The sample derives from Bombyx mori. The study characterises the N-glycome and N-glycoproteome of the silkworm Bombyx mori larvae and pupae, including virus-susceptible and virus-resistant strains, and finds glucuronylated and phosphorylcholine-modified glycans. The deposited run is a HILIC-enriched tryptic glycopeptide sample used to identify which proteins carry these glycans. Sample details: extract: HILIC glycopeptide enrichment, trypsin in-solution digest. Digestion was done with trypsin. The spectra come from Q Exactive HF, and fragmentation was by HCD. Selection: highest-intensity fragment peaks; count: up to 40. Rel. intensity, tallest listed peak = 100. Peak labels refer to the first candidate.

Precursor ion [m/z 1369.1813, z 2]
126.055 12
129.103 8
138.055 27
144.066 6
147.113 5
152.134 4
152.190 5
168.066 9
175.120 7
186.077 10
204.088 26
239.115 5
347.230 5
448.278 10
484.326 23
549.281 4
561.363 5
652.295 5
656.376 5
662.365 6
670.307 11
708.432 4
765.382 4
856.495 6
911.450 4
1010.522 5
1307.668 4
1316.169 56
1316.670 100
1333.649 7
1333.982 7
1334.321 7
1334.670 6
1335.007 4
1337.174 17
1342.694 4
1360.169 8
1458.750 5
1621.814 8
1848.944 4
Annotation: 147.113 -> y1 | 347.230 -> y3 | 448.278 -> y4 | 561.363 -> y5 | 708.432 -> y6 | 1342.694 -> y12 | 239.115 -> b2 | 549.281 -> b6 | 662.365 -> b7 | 129.103 -> y1-18 | 1337.174 -> prec-64^2+ | 1360.169 -> prec-18^2+
Peptide matches:
1) HTGPGVLSM(ox)ANAGADTNGSQFFITTVK, probability 0.90
Modified residues: oxidation on M9
Precursor error: +11.1 ppm
Source protein: Peptidyl-prolyl cis-trans isomerase (Q5CCL3)
Precursor neutral mass: 2736.348 Da